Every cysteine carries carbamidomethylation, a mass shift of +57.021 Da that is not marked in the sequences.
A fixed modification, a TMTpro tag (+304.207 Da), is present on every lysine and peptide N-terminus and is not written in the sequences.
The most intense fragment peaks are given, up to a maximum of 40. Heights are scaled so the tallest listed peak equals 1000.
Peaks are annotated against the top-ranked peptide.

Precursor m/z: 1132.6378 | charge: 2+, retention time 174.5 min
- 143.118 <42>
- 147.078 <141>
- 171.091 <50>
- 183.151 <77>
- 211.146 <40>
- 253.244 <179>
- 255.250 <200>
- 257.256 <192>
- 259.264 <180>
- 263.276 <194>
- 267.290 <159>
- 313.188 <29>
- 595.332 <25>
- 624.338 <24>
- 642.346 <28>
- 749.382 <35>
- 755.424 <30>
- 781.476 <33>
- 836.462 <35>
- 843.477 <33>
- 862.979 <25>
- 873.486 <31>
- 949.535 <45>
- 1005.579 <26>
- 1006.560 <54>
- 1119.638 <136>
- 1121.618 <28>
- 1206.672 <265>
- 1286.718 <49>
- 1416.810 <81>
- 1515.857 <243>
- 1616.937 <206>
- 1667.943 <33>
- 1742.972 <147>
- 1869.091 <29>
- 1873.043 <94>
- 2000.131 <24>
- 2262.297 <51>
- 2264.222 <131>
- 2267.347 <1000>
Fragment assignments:
- 147.078: y1
- 749.382: y7
- 836.462: b5
- 949.535: b6
- 1006.560: b7
- 1119.638: b8
- 1206.672: b9
- 1416.810: b11
- 1515.857: b12
- 1616.937: b13
- 1742.972: b15-H2O
Shortlist:
- GTLMELGISPIVTSGLIMQ: near certain
Modified residues: only the fixed ones
Theoretical neutral mass: 2263.2492 Da
Backbone bonds with an ion: 9 of 18
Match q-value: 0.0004
Observed mass: 2263.261 Da
Peptide ends: one end was not made by the enzyme

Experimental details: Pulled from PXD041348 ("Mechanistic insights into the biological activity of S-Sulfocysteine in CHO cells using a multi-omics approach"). The sample analysed here came from Cricetulus griseus. Cell pellets lysed in RIPA, reduced/alkylated, on-bead trypsin digestion (KingFisher), TMTpro 16plex labeling, mixed, high-pH reversed-phase fractionation; nanoLC on Aurora C18 column with timsTOF Pro in DDA-PASEF positive mode. The sample: run type: fraction series; strain: CHO-K1 GS; material: cells; extract: tryptic peptides, high pH reversed-phase fraction; fraction: fraction 4. The protease used was trypsin. Mass spectrometer: timsTOF Pro.